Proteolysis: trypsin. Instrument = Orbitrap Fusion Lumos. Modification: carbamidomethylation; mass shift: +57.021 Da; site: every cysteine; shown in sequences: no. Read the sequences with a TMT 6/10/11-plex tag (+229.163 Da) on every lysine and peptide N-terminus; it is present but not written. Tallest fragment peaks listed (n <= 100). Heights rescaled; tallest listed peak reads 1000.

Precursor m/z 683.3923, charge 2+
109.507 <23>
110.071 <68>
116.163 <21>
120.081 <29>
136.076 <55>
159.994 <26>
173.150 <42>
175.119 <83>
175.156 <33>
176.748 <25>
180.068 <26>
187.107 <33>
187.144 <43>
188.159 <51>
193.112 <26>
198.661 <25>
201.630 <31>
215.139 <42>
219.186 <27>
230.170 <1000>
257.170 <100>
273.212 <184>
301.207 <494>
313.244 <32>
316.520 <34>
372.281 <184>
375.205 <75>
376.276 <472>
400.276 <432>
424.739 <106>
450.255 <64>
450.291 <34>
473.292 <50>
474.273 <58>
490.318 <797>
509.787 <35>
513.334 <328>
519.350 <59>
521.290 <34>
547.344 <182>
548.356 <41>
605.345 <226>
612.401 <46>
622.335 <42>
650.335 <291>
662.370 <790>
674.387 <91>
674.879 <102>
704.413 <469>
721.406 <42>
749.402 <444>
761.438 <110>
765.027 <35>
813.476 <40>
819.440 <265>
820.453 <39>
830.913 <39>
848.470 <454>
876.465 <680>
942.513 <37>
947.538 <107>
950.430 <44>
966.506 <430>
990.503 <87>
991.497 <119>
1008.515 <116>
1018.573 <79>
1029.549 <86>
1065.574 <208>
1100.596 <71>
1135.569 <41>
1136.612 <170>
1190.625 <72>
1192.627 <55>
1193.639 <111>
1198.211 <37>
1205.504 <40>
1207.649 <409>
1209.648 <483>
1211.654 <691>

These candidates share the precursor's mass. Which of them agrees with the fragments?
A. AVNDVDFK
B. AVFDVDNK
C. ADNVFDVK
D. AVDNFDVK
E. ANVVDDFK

Answer: B
Counting the matched b and y ions gives 6 for A, 14 for B, 4 for C, 6 for D and 4 for E.

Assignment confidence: 99%
Fragment ions: imm F at 120.081; tag ion at 230.170; a1 at 273.212; b1 at 301.207; a2 at 372.281; y1 at 376.276; b2 at 400.276; y2-NH3 at 473.292; y2 at 490.318; a3 at 519.350; b3 at 547.344; y3 at 605.345; b4 at 662.370; precursor-H2O 2+ at 674.387; precursor-NH3 2+ at 674.879; y4 at 704.413; b5 at 761.438; y5 at 819.440; a6 at 848.470; b6 at 876.465; y6 at 966.506; b7 at 990.503; y7 at 1065.574